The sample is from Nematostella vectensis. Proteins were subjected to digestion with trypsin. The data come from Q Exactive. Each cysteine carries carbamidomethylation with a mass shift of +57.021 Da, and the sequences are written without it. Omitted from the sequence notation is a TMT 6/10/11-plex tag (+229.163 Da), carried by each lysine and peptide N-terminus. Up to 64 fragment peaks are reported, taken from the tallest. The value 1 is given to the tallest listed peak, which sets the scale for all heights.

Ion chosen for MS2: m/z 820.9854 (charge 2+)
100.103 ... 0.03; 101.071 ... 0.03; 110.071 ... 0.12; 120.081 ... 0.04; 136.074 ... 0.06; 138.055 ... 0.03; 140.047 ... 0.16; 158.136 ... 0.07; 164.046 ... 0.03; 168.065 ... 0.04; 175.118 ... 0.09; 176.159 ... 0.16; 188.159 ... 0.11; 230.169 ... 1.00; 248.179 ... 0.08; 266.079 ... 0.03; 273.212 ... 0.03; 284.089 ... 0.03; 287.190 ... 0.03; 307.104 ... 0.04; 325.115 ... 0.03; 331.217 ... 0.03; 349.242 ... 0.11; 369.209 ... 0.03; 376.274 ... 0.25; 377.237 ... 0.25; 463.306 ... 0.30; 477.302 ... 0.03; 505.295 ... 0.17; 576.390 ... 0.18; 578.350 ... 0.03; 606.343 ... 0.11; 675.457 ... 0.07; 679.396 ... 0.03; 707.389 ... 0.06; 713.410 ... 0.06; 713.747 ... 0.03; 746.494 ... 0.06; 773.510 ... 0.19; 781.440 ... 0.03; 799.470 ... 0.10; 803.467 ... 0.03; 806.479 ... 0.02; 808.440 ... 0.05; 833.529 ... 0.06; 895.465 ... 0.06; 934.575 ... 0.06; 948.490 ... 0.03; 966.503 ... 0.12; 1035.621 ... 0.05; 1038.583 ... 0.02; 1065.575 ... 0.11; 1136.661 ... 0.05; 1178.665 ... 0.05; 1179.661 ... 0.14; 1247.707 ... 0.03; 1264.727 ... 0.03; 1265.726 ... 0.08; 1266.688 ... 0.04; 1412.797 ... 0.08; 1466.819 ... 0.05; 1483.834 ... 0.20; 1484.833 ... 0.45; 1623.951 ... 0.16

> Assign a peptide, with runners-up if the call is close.
#1 FQTTTSAVISK: 99%

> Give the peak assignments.
101.071 [Imm-Q] | 120.081 [Imm-F] | 230.169 [tag ion] | 349.242 [a1] | 376.274 [y1] | 377.237 [b1] | 463.306 [y2] | 477.302 [a2] | 505.295 [b2] | 576.390 [y3] | 578.350 [a3] | 606.343 [b3] | 675.457 [y4] | 679.396 [a4] | 707.389 [b4] | 746.494 [y5] | 808.440 [b5] | 833.529 [y6] | 895.465 [b6] | 934.575 [y7] | 948.490 [b7-H2O] | 966.503 [b7] | 1035.621 [y8] | 1065.575 [b8] | 1136.661 [y9] | 1178.665 [b9] | 1264.727 [y10]